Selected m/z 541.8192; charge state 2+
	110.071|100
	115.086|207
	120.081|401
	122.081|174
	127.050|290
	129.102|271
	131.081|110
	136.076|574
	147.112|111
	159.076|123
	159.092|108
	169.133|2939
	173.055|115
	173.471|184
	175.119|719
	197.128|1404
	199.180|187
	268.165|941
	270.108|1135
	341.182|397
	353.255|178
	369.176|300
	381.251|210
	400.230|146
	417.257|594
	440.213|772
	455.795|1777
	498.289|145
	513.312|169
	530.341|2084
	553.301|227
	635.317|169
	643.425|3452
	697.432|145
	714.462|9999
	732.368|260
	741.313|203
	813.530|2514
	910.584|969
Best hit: GDPVAILK[+114.0429]R
Match probability: 0.99
Also possible: none in contention
Chemical formula: C47H83N15O14
Precursor mass error: -0.5 ppm
Bonds covered: 8 of 8
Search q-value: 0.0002
Source protein: Ribosome-binding protein 1 (Rrbp1, Q99PL5)
Protein's organism: Mus musculus
Ions assigned:
714.462: y5
643.425: y4
169.133: int PV-CO
813.530: y6
530.341: y3
455.795: y7++
197.128: int PV
270.108: b3
910.584: y7
268.165: int PVA
440.213: b5
175.119: y1
417.257: y2
341.182: a4
369.176: b4
553.301: b6
381.251: int PVAI
513.312: y8++
400.230: y2-NH3
697.432: y5-NH3
173.055: b2

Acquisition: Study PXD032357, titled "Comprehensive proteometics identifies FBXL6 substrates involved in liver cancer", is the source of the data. Source species: Mus musculus. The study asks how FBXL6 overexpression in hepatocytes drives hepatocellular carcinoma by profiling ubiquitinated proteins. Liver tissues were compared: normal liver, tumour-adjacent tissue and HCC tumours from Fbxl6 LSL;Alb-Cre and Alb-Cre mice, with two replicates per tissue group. Sample conditions: material: liver tissue; health: tumour-adjacent tissue. Protein cleavage by trypsin. Data were collected with HCD fragmentation on Orbitrap Fusion.